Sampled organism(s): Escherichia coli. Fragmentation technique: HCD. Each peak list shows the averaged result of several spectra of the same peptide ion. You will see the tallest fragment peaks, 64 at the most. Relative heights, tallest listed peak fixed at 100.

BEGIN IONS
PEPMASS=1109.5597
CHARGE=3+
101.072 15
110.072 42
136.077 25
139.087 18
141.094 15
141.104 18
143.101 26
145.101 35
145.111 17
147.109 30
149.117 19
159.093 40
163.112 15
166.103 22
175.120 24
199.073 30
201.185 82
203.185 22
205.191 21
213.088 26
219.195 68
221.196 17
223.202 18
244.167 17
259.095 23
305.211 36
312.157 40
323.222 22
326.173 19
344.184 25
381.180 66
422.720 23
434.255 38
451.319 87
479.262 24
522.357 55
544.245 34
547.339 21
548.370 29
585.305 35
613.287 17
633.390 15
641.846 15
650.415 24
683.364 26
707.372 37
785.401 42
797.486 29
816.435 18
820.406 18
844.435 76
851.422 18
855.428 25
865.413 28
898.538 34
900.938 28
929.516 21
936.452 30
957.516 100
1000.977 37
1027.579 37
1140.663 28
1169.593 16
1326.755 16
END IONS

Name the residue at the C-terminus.
Lysine, written K.

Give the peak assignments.
| m/z | ion |
|---|---|
| 451.319 | y1+ |
| 522.357 | y2+ |
| 650.415 | y3+ |
| 797.486 | y4+ |
| 898.538 | y5+ |
| 1027.579 | y6+ |
| 1140.663 | y7+ |
| 1326.755 | y8+ |
| 434.255 | b1+ |
| 547.339 | b2+ |
| 707.372 | b3+ |
| 844.435 | b4+ |
| 422.720 | b4++ |
| 957.516 | b5+ |
| 479.262 | b5++ |
| 1169.593 | b7+ |
| 585.305 | b7++ |
| 641.846 | b8++ |
| 785.401 | b11++ |
| 865.413 | b12++ |
| 900.938 | b13++ |
| 936.452 | b14++ |
| 1000.977 | b15++ |
| 633.390 | y3-NH3+ |
| 683.364 | b9-H2O++ |
| 816.435 | a4+ |
| 929.516 | a5+ |
| 213.088 | internal-PD |
| 326.173 | internal-LPD |
| 344.184 | internal-LET |
| 613.287 | internal-PDLTAD |
| 101.072 | immonium Q |
| 110.072 | immonium H |
| 159.093 | immonium W |
| 305.211 | whole tag |

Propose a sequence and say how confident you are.
(itraq8)-ELC(cam)HLPDLTADC(cam)AAEWLETFQAK(itraq8)
ID confidence: 99%

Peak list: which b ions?
b1, b2, b3, b4, b5, b7, b8, b11, b12, b13, b14 and b15.

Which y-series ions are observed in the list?
y1, y2, y3, y4, y5, y6, y7 and y8.